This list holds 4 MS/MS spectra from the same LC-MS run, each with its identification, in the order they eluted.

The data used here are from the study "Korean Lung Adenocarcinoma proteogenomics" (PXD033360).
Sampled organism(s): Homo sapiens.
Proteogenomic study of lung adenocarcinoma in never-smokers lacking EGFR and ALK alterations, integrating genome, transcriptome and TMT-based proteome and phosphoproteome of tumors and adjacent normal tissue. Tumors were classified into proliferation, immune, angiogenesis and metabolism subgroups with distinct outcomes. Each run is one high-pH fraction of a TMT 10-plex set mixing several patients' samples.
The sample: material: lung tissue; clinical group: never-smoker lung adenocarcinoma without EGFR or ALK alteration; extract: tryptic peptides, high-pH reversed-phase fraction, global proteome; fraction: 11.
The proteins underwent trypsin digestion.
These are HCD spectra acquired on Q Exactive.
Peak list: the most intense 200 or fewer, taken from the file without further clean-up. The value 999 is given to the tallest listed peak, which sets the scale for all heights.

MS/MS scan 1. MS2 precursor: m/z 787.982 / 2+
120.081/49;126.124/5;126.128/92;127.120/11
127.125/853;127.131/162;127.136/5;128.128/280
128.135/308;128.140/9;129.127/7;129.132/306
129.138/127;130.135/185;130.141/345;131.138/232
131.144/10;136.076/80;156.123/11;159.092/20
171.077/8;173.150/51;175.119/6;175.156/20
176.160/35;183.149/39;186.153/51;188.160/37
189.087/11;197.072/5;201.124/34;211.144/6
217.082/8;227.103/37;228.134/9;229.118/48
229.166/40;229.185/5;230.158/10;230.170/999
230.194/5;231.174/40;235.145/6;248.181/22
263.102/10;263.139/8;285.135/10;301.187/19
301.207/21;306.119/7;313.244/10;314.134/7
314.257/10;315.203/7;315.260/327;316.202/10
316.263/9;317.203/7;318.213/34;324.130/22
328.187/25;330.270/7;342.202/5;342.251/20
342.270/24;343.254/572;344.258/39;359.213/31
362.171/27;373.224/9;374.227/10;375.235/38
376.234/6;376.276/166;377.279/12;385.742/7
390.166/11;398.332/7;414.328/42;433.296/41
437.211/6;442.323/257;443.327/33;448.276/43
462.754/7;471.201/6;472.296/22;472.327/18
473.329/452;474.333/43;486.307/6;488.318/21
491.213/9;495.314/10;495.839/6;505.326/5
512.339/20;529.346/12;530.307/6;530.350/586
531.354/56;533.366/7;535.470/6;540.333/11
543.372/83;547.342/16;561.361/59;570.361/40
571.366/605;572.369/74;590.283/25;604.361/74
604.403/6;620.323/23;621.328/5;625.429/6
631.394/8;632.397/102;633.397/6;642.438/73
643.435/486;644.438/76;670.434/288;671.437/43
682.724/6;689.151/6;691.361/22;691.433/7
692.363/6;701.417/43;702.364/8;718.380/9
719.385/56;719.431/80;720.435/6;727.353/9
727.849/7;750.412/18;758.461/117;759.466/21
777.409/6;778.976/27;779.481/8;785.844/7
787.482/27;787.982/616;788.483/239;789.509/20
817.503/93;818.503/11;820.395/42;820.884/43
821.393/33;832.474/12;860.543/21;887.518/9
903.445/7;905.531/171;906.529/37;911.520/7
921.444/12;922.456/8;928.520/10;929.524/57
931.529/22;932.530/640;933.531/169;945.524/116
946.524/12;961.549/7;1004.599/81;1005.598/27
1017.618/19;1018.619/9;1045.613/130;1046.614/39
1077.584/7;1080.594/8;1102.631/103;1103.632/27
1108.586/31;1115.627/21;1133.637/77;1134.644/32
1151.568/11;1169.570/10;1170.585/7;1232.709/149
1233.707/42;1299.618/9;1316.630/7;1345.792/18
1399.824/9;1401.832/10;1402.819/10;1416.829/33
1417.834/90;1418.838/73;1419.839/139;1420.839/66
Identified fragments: 230.170: whole tag | 127.125: tag reporter | 932.530: b6 | 787.982: p^2 | 571.366: b3 | 530.350: y3 | 343.254: b1 | 643.435: y4 | 473.329: y2 | 130.141: tag reporter | 315.260: a1 | 128.135: tag reporter | 129.132: tag reporter | 670.434: b4 | 128.128: tag reporter | 442.323: b2 | 788.483: p^2 13C | 131.138: tag reporter | 130.135: tag reporter | 905.531: y6 | 933.531: b6 13C | 376.276: y1 | 127.131: tag reporter | 1232.709: y9 | 1045.613: b7 | 129.138: tag reporter | 758.461: y5 | 1102.631: b8 | 817.503: b5 | 126.128: tag reporter | 543.372: a3 | 1004.599: y7 | 1133.637: y8 | 644.438: y4 13C | 572.369: b3 13C | 642.438: a4 | 531.354: y3 13C | 120.081: imm. F | 229.118: int VE | 474.333: y2 13C | 671.437: b4 13C | 414.328: a2 | 1233.707: y9 13C | 231.174: whole tag 13C | 1046.614: b7 13C | 344.258: b1 13C | 906.529: y6 13C | 201.124: int VE-CO | 443.327: b2 13C | 1134.644: y8 13C | 362.171: int VFD | 1103.632: b8 13C | 778.976: p-H2O^2 | 1005.598: y7 13C | 328.187: int VEV | 1115.627: y8-H2O | 759.466: y5 13C | 512.339: y3-H2O | 789.509: a5 | 1017.618: a7 | 377.279: y1 13C | 818.503: b5 13C | 127.120: tag reporter | 131.144: tag reporter | 263.102: int FD | 887.518: y6-H2O | 128.140: tag reporter | 316.263: a1 13C | 491.213: int EVFD | 1018.619: a7 13C | 779.481: p-H2O^2 13C | 129.127: tag reporter | 625.429: y4-H2O | 127.136: tag reporter | 126.124: tag reporter
Assignment: [TMT6plex]-IVEVFDIGPK[TMT6plex]
Posterior probability: 99%
Modifications: a TMT 6/10/11-plex tag on the N-terminus and a TMT 6/10/11-plex tag on K10
Calculated mass: 1573.9485 Da
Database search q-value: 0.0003

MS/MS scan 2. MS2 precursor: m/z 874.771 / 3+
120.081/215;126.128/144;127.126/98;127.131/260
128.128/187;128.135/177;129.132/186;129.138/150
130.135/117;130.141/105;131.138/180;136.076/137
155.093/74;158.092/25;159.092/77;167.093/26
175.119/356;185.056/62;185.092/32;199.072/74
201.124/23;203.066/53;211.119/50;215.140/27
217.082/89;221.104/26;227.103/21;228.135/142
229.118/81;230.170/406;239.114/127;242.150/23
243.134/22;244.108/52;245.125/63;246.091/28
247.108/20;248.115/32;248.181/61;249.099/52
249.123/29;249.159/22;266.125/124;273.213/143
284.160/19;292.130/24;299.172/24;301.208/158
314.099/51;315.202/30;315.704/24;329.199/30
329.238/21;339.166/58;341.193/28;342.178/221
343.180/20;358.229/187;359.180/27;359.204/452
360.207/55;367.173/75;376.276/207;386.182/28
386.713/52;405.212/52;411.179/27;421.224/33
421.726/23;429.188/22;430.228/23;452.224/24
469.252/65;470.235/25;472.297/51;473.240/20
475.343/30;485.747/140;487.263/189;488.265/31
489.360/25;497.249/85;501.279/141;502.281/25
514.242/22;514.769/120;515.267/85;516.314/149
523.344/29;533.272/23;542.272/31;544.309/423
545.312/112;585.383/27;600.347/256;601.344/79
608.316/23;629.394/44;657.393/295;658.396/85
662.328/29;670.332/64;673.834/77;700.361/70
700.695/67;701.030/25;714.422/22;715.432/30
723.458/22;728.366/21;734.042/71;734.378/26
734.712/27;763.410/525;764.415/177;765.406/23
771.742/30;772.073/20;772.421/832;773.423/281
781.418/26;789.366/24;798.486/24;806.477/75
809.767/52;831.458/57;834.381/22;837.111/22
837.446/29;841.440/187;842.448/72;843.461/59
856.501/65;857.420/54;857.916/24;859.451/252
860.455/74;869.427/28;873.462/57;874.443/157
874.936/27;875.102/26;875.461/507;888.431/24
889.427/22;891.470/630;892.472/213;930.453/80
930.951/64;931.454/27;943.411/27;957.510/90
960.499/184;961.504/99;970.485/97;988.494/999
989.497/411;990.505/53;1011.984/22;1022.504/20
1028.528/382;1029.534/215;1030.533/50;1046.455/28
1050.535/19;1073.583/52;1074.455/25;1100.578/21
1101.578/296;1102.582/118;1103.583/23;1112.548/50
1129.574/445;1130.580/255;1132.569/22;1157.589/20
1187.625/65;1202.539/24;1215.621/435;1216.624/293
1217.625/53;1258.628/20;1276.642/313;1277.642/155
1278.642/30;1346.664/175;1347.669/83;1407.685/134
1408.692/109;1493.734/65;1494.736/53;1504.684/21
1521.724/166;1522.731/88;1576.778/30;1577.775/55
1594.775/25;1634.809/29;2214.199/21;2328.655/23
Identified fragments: 988.494: b7 | 772.421: b5 | 891.470: y7 | 763.410: y6 | 359.204: y3 | 1129.574: y9 | 1215.621: b9 | 544.309: b3 | 989.497: b7 13C | 230.170: whole tag | 1028.528: y8 | 175.119: y1 | 1276.642: y10 | 1101.578: b8 | 657.393: b4 | 1216.624: b9 13C | 773.423: b5 13C | 127.131: tag reporter | 600.347: y5 | 1130.580: y9 13C | 859.451: b6 | 342.178: y3-NH3 | 1029.534: y8 13C | 120.081: imm. F | 892.472: y7 13C | 487.263: y4 | 841.440: b6-H2O | 128.128: tag reporter | 358.229: b2 | 129.132: tag reporter | 960.499: a7 | 131.138: tag reporter | 764.415: y6 13C | 128.135: tag reporter | 1346.664: b10 | 1521.724: y12 | 301.208: b1 | 1277.642: y10 13C | 129.138: tag reporter | 516.314: a3 | 126.128: tag reporter | 273.213: a1 | 228.135: int LN | 136.076: imm. Y | 1407.685: y11 | 239.114: int TH | 266.125: int HQ | 514.769: y8^2 | 1102.582: b8 13C | 130.135: tag reporter | 545.312: b3 13C | 1408.692: y11 13C | 130.141: tag reporter | 961.504: a7 13C | 127.126: tag reporter | 970.485: b7-H2O | 217.082: int SE | 1522.731: y12 13C | 515.267: y8^2 13C | 658.396: b4 13C | 1347.669: b10 13C | 229.118: int LD | 930.453: b14^2 | 159.092: imm. W | 367.173: int THQ | 199.072: int SE-H2O | 860.455: b6 13C | 842.448: b6-H2O 13C | 469.252: y4-H2O | 1187.625: a9 | 1493.734: b11 | 930.951: b14^2 13C | 245.125: y2-NH3 | 185.056: int DS-H2O | 831.458: a6 | 360.207: y3 13C | 1577.775: b12-H2O 13C | 857.420: b13-H2O^2 | 203.066: int DS | 990.505: b7 13C2 | 1217.625: b9 13C2 | 1494.736: b11 13C | 244.108: int GW | 405.212: int QYL | 1073.583: a8 | 1112.548: y9-NH3 | 211.119: int TH-CO | 1030.533: y8 13C2 | 629.394: a4 | 185.092: int PS | 542.272: int HQYL | 488.265: y4 13C | 1576.778: b12-H2O | 1278.642: y10 13C2 | 1634.809: y13 | 249.123: int FT | 341.193: y3-H2O | 386.182: int FTH | 246.091: int NM | 931.454: b14^2 13C2 | 215.140: int EL-CO | 221.104: int TH-H2O | 158.092: y1-NH3 | 1594.775: b12 | 470.235: y4-NH3 | 292.130: int QY | 857.916: b13-H2O^2 13C | 201.124: int LD-CO | 1103.583: b8 13C2 | 533.272: int QYLQ | 242.150: int LQ | 429.188: int HQY | 1011.984: b15^2 | 514.242: int FTHQ | 243.134: int EL | 343.180: y3-NH3 13C | 1258.628: y10-H2O
Assignment: [TMT6plex]-AGWLDSELNMFTHQYLQPSR
Posterior probability: 99%
Modifications: a TMT 6/10/11-plex tag on the N-terminus
Calculated mass: 2621.2899 Da
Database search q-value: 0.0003

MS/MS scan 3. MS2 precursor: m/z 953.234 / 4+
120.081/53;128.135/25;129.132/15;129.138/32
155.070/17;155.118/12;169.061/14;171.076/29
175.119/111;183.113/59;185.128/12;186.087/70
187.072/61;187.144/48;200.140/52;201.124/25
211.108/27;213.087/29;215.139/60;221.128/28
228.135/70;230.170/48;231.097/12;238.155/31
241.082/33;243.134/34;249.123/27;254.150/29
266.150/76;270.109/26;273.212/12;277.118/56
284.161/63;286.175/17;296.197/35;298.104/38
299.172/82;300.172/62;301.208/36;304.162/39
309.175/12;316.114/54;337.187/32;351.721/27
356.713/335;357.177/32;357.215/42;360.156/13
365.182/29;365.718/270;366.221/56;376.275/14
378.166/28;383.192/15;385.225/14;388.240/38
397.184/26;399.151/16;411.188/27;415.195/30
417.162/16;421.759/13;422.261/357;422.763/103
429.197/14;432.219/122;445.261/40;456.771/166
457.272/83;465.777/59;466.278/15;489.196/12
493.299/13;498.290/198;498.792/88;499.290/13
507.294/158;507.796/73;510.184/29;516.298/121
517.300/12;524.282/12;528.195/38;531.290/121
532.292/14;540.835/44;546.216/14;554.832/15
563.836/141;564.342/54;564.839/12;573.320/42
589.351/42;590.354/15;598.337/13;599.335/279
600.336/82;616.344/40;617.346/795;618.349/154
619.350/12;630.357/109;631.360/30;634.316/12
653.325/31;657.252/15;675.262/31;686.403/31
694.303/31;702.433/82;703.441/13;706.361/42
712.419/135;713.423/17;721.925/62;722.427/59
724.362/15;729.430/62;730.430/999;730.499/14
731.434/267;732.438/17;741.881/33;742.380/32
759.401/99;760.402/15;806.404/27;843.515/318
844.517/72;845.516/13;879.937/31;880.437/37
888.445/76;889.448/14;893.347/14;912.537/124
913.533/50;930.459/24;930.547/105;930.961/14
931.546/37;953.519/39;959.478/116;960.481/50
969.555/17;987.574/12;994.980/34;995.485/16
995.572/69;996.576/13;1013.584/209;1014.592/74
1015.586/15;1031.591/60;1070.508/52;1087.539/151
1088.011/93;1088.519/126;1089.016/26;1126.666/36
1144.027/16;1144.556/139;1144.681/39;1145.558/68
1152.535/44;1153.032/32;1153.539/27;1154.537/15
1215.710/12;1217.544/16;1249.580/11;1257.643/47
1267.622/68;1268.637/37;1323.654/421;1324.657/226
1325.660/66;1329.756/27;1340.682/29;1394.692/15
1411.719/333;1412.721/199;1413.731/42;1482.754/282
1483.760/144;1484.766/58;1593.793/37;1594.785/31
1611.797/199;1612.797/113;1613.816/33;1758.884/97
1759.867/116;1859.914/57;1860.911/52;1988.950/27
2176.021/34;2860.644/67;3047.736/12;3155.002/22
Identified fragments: 730.430: b6 | 617.346: b5 | 1411.719: y13-CH4SO | 843.515: b7 | 1482.754: y14-CH4SO | 599.335: b5-H2O | 731.434: b6 13C | 1013.584: b9-H2O | 1412.721: y13-CH4SO 13C | 1611.797: y15-CH4SO | 498.290: b4-H2O | 618.349: b5 13C | 1087.539: y9 | 1483.760: y14-CH4SO 13C | 1144.556: y10 | 712.419: b6-H2O | 912.537: b8-H2O | 432.219: y3 | 531.290: y4 | 516.298: b4 | 959.478: y8 | 1612.797: y15-CH4SO 13C | 175.119: y1 | 630.357: y5 | 930.547: b8 | 759.401: y6 | 702.433: a6 | 299.172: int LAN | 600.336: b5-H2O 13C | 266.150: y4^2 | 888.445: y7 | 1014.592: b9-H2O 13C | 844.517: b7 13C | 186.087: int AN | 228.135: int NL | 1145.558: y10 13C | 187.072: int EG | 215.139: int TI | 1031.591: b9 | 183.113: int LS-H2O | 1484.766: y14-CH4SO 13C2 | 1859.914: y17-CH4SO | 277.118: int FE | 316.114: int EGE | 120.081: imm. F | 200.140: int NL-CO | 1070.508: y9-NH3 | 1860.911: y17-CH4SO 13C | 960.481: y8 13C | 913.533: b8-H2O 13C | 230.170: whole tag | 187.144: int TI-CO | 1257.643: y11 | 1413.731: y13-CH4SO 13C2 | 589.351: a5 | 445.261: b3 | 304.162: y2 | 1144.681: b10 | 298.104: int EGE-H2O | 388.240: b2 | 931.546: b8 13C | 301.208: b1 | 1126.666: b10-H2O | 243.134: int LE | 129.138: tag reporter | 357.177: int NLE | 631.360: y5 13C | 415.195: y3-NH3 | 213.087: int ET-H2O | 1340.682: y12-CH4SO | 378.166: int ETF | 221.128: int TF-CO | 1988.950: y18-CH4SO | 249.123: int TF | 1329.756: b12 | 201.124: int LS | 128.135: tag reporter | 286.175: int ATI | 713.423: b6-H2O 13C | 732.438: b6 13C2 | 417.162: int GEET | 760.402: y6 13C | 129.132: tag reporter | 590.354: a5 13C | 889.448: y7 13C | 532.292: y4 13C | 169.061: int EG-H2O | 429.197: int LEGE | 499.290: b4-H2O 13C | 360.156: int ETF-H2O | 845.516: b7 13C2 | 703.441: a6 13C | 273.212: a1 | 517.300: b4 13C | 231.097: int ET | 1215.710: b11 | 619.350: b5 13C2 | 185.128: int LA
Assignment: [TMT6plex]-ASGATILSTLANLEGEETFEAAM[Oxidation]LGQAEEVVQER
Posterior probability: 90%
Modifications: a TMT 6/10/11-plex tag on the N-terminus and oxidation on M23
Calculated mass: 3808.8880 Da
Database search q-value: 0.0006

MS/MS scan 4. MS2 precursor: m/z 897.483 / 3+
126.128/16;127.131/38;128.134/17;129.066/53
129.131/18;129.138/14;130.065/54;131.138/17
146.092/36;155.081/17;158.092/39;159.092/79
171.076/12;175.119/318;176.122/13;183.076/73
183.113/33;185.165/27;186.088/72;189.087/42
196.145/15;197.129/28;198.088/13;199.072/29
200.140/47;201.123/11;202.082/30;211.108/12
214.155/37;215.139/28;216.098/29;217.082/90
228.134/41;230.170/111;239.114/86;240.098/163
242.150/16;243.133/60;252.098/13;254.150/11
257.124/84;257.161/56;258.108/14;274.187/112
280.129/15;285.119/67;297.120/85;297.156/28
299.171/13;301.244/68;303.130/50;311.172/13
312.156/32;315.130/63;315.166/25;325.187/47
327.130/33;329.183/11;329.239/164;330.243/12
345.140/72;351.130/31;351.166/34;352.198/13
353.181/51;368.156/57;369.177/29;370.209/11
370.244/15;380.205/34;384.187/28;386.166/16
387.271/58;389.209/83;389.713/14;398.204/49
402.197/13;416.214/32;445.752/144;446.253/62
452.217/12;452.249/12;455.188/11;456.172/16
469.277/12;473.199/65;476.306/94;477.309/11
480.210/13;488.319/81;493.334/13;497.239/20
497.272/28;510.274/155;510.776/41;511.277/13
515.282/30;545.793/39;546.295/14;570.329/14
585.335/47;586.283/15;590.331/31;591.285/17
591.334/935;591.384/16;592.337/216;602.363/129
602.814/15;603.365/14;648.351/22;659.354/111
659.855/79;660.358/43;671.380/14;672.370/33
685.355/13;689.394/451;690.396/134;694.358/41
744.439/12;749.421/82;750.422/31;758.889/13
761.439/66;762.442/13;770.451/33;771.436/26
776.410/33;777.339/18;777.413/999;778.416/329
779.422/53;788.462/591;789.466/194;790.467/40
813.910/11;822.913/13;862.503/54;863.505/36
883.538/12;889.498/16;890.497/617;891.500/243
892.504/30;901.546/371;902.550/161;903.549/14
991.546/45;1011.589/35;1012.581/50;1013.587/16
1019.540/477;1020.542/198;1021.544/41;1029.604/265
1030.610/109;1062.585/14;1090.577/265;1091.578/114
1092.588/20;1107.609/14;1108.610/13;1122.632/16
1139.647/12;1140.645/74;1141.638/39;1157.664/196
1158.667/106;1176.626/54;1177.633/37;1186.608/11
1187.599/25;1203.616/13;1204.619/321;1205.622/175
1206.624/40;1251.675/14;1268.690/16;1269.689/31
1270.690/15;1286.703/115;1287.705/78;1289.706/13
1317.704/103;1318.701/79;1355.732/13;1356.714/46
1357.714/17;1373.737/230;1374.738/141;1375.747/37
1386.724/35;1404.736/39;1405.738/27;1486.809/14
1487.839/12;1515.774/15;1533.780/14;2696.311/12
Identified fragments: 777.413: b4 | 591.334: b3 | 890.497: b5 | 788.462: y7 | 1019.540: b6 | 689.394: y6 | 901.546: y8 | 778.416: b4 13C | 1204.619: b8 | 175.119: y1 | 1090.577: b7 | 1029.604: y9 | 891.500: b5 13C | 1373.737: y12 | 592.337: b3 13C | 1020.542: b6 13C | 1157.664: y10 | 789.466: y7 13C | 1205.622: b8 13C | 329.239: b1 | 240.098: int EQ-H2O | 902.550: y8 13C | 1374.738: y12 13C | 690.396: y6 13C | 602.363: y5 | 1286.703: y11 | 1091.578: b7 13C | 274.187: y2 | 230.170: whole tag | 1030.610: y9 13C | 1158.667: y10 13C | 1317.704: b9 | 476.306: b2 | 217.082: int SE | 297.120: int EAN-H2O | 257.124: int QQ | 749.421: a4 | 488.319: y4 | 159.092: imm. W | 1318.701: b9 13C | 1287.705: y11 13C | 1140.645: y10-NH3 | 345.140: int SEQ | 186.088: int AN | 301.244: a1 | 285.119: int SNT-H2O | 473.199: int SEQQ | 315.130: int EAN | 243.133: int IE | 387.271: y3 | 368.156: int EQQ-H2O | 257.161: y2-NH3 | 862.503: a5 | 1176.626: a8 | 779.422: b4 13C2 | 303.130: int SNT | 1012.581: y9-NH3 | 585.335: y5-NH3 | 200.140: int NL-CO | 1356.714: y12-NH3 | 991.546: a6 | 189.087: int SE-CO | 228.134: int NL | 1021.544: b6 13C2 | 1206.624: b8 13C2 | 790.467: y7 13C2 | 1404.736: b10 | 158.092: y1-NH3 | 127.131: tag reporter | 1375.747: y12 13C2 | 214.155: int QI-CO | 1177.633: a8 13C | 863.505: a5 13C | 1386.724: b10-H2O | 1011.589: y9-H2O | 672.370: y6-NH3 | 327.130: int SEQ-H2O | 183.113: int LS-H2O | 770.451: y7-H2O | 416.214: int SNTL | 1269.689: y11-NH3 | 750.422: a4 13C | 202.082: int SN | 892.504: b5 13C2 | 199.072: int SE-H2O | 216.098: int NT | 297.156: int NLS-H2O | 215.139: int TL | 197.129: int TL-H2O | 1405.738: b10 13C | 771.436: y7-NH3 | 1187.599: b8-NH3 | 315.166: int NLS | 1092.588: b7 13C2 | 129.131: tag reporter | 131.138: tag reporter | 1357.714: y12-NH3 13C | 128.134: tag reporter | 386.166: int EQQ | 126.128: tag reporter | 242.150: int QI | 1013.587: y9-NH3 13C | 1268.690: y11-H2O | 1515.774: b11-H2O | 370.244: y3-NH3 | 1270.690: y11-NH3 13C | 258.108: int EQ | 671.380: y6-H2O | 603.365: y5 13C | 129.138: tag reporter | 903.549: y8 13C2 | 1486.809: y13 | 570.329: y10-H2O^2 | 1062.585: a7 | 1533.780: b11 | 176.122: y1 13C | 402.197: int VSNT | 311.172: int NTL-H2O | 299.171: int ANL | 1355.732: y12-H2O | 1289.706: a9 | 198.088: int NT-H2O | 469.277: int QQIV | 1139.647: y10-H2O | 883.538: y8-H2O | 330.243: b1 13C | 370.209: int QQI | 201.123: int LS | 1186.608: b8-H2O | 477.309: b2 13C | 329.183: int NTL
Assignment: [TMT6plex]-VFDWIEANLSEQQIVSNTLVR
Posterior probability: 99%
Modifications: a TMT 6/10/11-plex tag on the N-terminus
Calculated mass: 2689.4278 Da
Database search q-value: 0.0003